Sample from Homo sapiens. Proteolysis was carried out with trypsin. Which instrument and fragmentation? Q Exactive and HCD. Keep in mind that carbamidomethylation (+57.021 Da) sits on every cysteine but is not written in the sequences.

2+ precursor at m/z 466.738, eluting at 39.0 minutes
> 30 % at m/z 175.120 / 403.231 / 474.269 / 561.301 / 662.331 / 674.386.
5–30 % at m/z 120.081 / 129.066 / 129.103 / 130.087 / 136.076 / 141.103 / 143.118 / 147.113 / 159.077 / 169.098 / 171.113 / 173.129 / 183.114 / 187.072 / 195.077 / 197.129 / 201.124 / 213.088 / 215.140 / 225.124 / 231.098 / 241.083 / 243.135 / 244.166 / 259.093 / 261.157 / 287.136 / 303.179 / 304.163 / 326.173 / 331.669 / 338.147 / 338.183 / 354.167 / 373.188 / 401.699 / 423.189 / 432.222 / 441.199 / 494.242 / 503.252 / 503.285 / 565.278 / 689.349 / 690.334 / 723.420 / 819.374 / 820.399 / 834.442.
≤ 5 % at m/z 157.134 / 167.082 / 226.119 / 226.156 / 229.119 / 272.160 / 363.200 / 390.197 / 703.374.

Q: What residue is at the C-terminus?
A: R, arginine.

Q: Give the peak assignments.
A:
175.12 → y_1
304.16 → y_2
403.23 → y_3
474.27 → y_4
561.30 → y_5
674.39 → y_6
259.09 → b_2
287.14 → y_2-NH3
241.08 → b_2-H2O
354.17 → b_3-H2O
441.20 → b_4-H2O
231.10 → a_2
272.16 → LSA internal

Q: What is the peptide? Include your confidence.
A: EELSAVER [0.99]

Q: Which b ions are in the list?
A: b2.